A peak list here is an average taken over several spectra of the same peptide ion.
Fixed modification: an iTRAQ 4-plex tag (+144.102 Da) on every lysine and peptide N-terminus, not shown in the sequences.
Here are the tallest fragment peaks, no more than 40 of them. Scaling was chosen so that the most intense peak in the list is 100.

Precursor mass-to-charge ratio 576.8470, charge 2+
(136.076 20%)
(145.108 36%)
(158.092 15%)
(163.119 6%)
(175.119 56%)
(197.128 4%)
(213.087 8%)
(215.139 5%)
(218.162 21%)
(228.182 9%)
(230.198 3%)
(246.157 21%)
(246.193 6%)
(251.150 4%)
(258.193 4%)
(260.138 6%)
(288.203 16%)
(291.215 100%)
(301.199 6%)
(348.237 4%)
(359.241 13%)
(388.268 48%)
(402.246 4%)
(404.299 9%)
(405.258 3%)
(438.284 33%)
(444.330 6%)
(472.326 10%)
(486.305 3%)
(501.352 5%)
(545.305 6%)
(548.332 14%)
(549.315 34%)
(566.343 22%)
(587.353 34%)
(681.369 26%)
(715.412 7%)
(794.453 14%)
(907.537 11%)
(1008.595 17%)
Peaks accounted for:
145.108 whole tag
218.162 a1
246.157 b1
291.215 y1
359.241 b2
438.284 y2
444.330 a3
472.326 b3
548.332 y3-H2O
549.315 y3-NH3
566.343 y3
587.353 b4
681.369 y4
715.412 b5
794.453 y5
907.537 y6
Match: TLLDQFK
Estimated confidence: 0.99
Mods: only the fixed ones
Molecular formula: C48[13C]6H89N11[15N]2O14

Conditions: The sample was prepared from Plasmodium falciparum. Fragmentation by HCD.